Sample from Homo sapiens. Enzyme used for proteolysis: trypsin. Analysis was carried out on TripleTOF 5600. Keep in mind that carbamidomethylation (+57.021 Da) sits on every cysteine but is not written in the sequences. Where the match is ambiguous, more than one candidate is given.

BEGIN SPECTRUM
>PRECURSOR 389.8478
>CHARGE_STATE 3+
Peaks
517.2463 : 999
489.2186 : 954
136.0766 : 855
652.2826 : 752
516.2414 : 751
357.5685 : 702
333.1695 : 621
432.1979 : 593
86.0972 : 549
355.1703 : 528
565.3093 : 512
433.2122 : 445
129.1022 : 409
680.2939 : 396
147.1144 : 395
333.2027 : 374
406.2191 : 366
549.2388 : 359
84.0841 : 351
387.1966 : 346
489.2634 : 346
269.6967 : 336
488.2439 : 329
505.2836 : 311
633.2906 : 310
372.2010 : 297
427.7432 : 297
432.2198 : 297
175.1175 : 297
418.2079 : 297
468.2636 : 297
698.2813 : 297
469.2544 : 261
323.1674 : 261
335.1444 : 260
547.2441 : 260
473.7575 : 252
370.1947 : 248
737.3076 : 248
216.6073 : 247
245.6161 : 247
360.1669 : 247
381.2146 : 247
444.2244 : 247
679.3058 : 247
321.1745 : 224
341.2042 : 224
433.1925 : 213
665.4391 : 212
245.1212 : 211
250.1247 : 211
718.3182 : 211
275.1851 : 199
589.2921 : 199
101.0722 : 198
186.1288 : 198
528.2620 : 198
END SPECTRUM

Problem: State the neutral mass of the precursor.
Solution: 1166.522 Da. Working: subtract the proton mass 1.00728 from the m/z, then multiply by 3.

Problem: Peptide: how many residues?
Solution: It contains 9 residues.

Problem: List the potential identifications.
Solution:
1) RETEYGPCR [0.99]

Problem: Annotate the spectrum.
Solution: y4+ 489.2186 | Y immonium 136.0766 | y5+ 652.2826 | b4+ 516.2414 | y3+ 432.1979 | b3+ 387.1966 | a4+ 488.2439 | y1+ 175.1175 | y2+ 335.1444 | y3++ 216.6073 | b5+ 679.3058 | b6-H2O+ 718.3182

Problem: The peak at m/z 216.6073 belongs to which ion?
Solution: The peak at m/z 216.6073 comes from y3++, that is, the last 3 residues (PCR), charge 2+.

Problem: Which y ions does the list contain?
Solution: y1, y2, y3, y4 and y5.